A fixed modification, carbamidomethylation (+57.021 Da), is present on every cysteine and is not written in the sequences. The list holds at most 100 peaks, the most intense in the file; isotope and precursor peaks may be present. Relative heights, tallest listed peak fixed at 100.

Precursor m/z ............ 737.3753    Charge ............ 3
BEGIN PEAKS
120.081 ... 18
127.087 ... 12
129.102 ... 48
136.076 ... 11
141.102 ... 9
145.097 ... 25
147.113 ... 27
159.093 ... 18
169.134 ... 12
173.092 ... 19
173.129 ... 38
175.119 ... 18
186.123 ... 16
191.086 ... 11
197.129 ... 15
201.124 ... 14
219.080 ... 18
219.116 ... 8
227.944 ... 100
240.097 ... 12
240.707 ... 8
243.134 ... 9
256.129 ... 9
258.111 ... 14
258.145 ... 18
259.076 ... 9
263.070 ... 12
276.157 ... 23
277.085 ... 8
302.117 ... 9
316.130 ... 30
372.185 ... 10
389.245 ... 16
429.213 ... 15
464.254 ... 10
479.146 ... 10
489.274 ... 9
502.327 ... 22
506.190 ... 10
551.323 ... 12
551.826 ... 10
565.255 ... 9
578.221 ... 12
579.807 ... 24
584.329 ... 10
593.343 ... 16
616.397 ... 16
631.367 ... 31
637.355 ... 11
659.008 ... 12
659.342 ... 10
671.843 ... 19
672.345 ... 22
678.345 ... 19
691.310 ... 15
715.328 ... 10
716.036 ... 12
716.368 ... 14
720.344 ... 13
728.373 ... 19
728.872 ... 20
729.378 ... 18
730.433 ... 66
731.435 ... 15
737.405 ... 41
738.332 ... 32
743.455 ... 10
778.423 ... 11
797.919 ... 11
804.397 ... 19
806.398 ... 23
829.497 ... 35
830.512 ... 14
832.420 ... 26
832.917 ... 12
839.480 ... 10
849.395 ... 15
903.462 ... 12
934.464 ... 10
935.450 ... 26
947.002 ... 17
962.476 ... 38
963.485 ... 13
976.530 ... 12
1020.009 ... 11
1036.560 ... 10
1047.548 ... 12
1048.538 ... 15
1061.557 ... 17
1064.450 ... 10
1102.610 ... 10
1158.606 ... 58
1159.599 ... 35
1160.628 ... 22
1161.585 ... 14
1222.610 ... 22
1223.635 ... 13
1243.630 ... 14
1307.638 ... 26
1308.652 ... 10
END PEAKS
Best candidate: ATM[+15.9949]DAGKLVSDEM[+15.9949]VVELIEK 90%
Calculated monoisotopic mass: 2209.0858 Da | Precursor mass error: +8.3 ppm | Share of listed intensity explained: 28% | Bonds covered: 13 of 19 | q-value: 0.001 | Measured neutral mass: 2209.104 Da | Order not shown by the fragments: A1-T2, M3-A5, G6-K7, S10-E12
Peak annotations: 129.102: y1-H2O, 145.097: a2, 147.113: y1, 173.092: b2, 256.129: b3-CH4SO, 258.145: y2-H2O, 276.157: y2, 302.117: b3-H2O, 389.245: y3, 479.146: internal-SDEM[+15.9949], 502.327: y4, 506.190: b5, 631.367: y5, 691.310: b7, 716.036: precursor-CH4SO+++, 716.368: precursor-CH4SO+++ isotope, 730.433: y6, 731.435: y6 isotope, 804.397: b8, 829.497: y7, 903.462: b9, 976.530: y8, 1307.638: y11, 1308.652: y11 isotope

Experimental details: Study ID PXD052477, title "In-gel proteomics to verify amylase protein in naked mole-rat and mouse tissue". The study's record names Mus musculus and Heterocephalus glaber. The study asks how naked mole-rat hearts handle glycogen under anoxia and whether amylase protein is present in naked mole-rat and mouse organs. Heart, liver and brain homogenates from both species were separated by SDS-PAGE, and bands in the expected amylase size ranges were excised and analysed by proteomics to verify amylase. Experimental condition: extract: in-gel tryptic digest. The peptides result from digestion with trypsin. MS/MS on Orbitrap Exploris 480, fragmentation by HCD.